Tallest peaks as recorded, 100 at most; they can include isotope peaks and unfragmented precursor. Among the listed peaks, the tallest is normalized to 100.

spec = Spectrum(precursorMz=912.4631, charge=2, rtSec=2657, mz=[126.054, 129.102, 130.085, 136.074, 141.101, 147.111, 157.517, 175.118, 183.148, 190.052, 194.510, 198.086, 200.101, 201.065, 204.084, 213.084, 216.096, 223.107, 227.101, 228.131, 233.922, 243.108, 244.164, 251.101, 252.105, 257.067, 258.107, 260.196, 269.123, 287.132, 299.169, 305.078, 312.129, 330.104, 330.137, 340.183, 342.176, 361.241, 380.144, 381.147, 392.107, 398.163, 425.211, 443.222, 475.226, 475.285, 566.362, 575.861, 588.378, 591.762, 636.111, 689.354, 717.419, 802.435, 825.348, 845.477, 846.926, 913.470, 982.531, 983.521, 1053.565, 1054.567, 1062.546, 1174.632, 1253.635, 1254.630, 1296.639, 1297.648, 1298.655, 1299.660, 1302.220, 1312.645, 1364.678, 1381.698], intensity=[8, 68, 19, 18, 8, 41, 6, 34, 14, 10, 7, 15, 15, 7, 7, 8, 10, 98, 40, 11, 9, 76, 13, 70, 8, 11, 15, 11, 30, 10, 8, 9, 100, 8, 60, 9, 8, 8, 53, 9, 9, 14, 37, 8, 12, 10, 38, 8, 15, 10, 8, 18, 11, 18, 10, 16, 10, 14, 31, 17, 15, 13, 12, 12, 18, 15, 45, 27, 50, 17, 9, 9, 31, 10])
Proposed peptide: [+43.0058]-AQSLQEAAHQELNTLK (0.99)
Modified residues: carbamylation on the N-terminus | Elemental formula: C76H126N24O28 | Mass error: -3.1 ppm | Matched intensity: 40% | Backbone bonds with an ion: 13 of 15 | Organism: Homo sapiens | Neutral mass: 1822.912 Da | Residues whose order the peaks leave open: A1-Q2, E6-A7
Assignments:
ion	m/z
y_1	147.111
y_2	260.196
y_3	361.241
y_4	475.285
y_5	588.378
y_6	717.419
y_7	845.477
y_8	982.531
y_9	1053.565
y_11	1253.635
y_12	1381.698
b_2	243.108
b_3	330.137
b_4	443.222
y_1-H2O	129.102
y_1-NH3	130.085
y_12-NH3	1364.678
y_15-NH3++	846.926
b_3-H2O	312.129
b_4-H2O	425.211
y_9 isotope	1054.567
y_11 isotope	1254.630

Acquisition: The sample was sourced from Homo sapiens. Recorded for this sample: material: lung tissue; clinical group: lung squamous cell carcinoma tumor; method: label-free LC-MS/MS, Q Exactive, basic reversed-phase fractionation; fraction: bRPLC fraction 01. Enzyme: trypsin. The peptide ions were fragmented by HCD.